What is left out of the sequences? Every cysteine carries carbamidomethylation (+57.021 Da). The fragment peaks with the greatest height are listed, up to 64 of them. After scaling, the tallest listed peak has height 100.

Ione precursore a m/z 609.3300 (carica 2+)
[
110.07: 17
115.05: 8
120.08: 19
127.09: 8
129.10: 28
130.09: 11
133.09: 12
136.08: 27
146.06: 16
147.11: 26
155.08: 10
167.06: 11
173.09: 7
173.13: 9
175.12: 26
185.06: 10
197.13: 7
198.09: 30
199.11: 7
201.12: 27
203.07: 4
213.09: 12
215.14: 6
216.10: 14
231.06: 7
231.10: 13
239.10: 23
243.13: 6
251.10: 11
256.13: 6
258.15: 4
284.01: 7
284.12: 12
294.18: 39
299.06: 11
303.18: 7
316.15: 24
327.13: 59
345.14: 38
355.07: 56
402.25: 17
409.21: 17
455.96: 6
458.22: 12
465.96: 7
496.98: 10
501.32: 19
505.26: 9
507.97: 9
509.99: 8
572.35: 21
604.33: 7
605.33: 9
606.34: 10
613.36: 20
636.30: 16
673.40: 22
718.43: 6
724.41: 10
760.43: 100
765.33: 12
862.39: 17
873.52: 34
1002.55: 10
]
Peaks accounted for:
175.12 → y1
303.18 → y2
402.25 → y3
501.32 → y4
572.35 → y5
673.40 → y6
760.43 → y7
873.52 → y8
1002.55 → y9
115.05 → b1
216.10 → b2
345.14 → b3
458.22 → b4
198.09 → b2-H2O
327.13 → b3-H2O
ID: (carb)-ATEISTAVVQR - 99%
PTMs: carbamylation on the N-terminus
Calculated mass: 1216.6412 Da
Mass error: +3.5 ppm
Backbone bonds with an ion: 10 of 10
Organism: Homo sapiens
Neutral mass: 1216.645 Da
Order taken from the database: none

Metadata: organism=Homo sapiens. Sample details: strain: HEK293T; material: cells; method: Q Exactive, data-dependent MS/MS. The digesting enzyme was trypsin. The technique used to fragment the peptides was HCD.